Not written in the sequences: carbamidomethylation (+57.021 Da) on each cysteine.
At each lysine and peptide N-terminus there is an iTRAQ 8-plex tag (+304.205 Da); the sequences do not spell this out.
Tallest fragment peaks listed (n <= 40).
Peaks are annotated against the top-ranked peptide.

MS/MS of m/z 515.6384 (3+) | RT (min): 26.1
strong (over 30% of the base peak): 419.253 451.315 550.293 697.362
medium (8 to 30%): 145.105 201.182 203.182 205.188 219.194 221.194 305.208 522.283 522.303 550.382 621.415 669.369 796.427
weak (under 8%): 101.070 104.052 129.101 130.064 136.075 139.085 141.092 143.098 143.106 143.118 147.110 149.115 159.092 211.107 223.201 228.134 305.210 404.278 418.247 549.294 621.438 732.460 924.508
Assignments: 101.070 -> imm Q, 104.052 -> imm M, 228.134 -> internal-VQ, 305.210 -> tag ion, 419.253 -> b1, 451.315 -> y1, 522.303 -> a2, 550.293 -> b2, 550.382 -> y2, 621.415 -> y3, 669.369 -> a3, 697.362 -> b3, 732.460 -> y4-NH3, 796.427 -> b4
Interpretation: NMFVQAVK
Confidence in the match: 0.99
Formula: C56[13C]14H117N17[15N]2O17S
Monoisotopic mass: 1543.9006 Da
Mass error: -4.7 ppm
Cleavages seen: 7 of 7
Protein match: Diaphanous related formin 1 (DIAPH1, A0ABI8AE15)
Residues: 1161-1168
Organism: Felis catus
Stretches of unproven order: none

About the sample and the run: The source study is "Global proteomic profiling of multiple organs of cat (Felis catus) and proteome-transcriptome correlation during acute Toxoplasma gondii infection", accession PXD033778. In terms of species, the sample is from Felis catus. The protein sample was treated with trypsin for digestion. Instrument for these spectra: TripleTOF 5600.